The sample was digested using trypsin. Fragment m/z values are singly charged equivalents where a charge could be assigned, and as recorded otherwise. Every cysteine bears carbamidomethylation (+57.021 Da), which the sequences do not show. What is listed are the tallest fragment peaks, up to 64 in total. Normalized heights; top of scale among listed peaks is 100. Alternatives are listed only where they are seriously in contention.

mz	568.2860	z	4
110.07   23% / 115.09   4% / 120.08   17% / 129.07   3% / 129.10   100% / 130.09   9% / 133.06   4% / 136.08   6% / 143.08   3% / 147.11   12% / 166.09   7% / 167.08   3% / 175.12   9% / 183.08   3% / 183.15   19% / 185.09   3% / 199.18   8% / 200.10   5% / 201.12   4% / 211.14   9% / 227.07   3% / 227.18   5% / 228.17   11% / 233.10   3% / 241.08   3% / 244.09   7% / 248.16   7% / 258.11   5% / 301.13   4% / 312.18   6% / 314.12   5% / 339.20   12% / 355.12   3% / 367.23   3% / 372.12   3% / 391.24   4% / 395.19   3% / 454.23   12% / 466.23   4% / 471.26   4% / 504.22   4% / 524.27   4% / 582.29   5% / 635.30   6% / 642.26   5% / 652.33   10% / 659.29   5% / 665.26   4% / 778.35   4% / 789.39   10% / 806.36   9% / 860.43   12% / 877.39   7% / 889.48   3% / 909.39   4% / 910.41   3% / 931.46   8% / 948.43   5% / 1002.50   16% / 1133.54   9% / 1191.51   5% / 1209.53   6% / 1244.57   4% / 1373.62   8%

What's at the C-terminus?
K (lysine).

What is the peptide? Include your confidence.
VKPLQDQAQEMAAAHQEFTK
Assignment confidence: 0.99
Could also be: -

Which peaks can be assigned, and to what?
110.07: H immonium; 120.08: F immonium; 129.10: y1-H2O; 130.09: y1-NH3; 147.11: y1; 211.14: b2-NH3; 228.17: b2; 248.16: y2; 339.20: int PLQ; 454.23: int PLQD; 466.23: y8^2; 524.27: y4; 582.29: int PLQDQ; 635.30: y5-NH3; 652.33: y5; 789.39: y6; 860.43: y7; 931.46: y8; 1002.50: y9; 1133.54: y10; 1244.57: y11-H2O; 1373.62: y12-NH3

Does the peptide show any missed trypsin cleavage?
No, none.

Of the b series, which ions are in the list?
b2.

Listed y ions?
y1, y2, y4, y5, y6, y7, y8, y9 and y10.

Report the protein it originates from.
SFRICE_005170 (LOC118272931, A0A2H1VSL0, Spodoptera frugiperda), residues 200 to 219.